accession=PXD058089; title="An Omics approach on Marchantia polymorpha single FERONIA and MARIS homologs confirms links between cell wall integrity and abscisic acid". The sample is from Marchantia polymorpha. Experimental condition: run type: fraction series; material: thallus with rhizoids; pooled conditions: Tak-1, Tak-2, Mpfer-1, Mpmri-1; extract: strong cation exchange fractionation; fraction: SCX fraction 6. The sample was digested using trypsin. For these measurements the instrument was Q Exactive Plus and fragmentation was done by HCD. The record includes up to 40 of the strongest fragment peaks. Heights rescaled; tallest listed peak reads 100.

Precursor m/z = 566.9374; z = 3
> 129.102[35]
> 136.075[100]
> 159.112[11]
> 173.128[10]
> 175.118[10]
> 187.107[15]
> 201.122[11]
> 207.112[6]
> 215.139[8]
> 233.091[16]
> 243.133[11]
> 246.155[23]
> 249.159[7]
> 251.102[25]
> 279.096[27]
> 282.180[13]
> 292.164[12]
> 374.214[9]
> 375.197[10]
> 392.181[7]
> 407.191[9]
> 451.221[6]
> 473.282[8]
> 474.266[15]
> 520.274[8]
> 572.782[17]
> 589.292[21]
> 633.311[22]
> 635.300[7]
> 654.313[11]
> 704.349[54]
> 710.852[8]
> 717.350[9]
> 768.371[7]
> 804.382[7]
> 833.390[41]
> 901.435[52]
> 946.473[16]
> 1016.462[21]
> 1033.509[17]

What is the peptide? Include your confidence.
YDLYKDPSQDVEAR
Reliability: confident

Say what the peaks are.
136.08 is imm. Y, 175.12 is y(1), 246.16 is y(2), 251.10 is a(2), 279.10 is b(2), 292.16 is internal YK, 375.20 is y(3), 392.18 is b(3), 407.19 is internal YKD, 451.22 is y(8)^2+, 474.27 is y(4), 520.27 is internal DLYK, 572.78 is y(10)^2+, 589.29 is y(5), 654.31 is y(11)^2+, 710.85 is y(12)^2+, 717.35 is y(6), 768.37 is y(13)^2+, 804.38 is y(7), 901.44 is y(8), 1016.46 is y(9)

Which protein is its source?
beta-glucosidase (Mp_1g11940, A0AAF6AP68), residues 22 to 35; the same sequence is also encoded elsewhere (other genes: 1).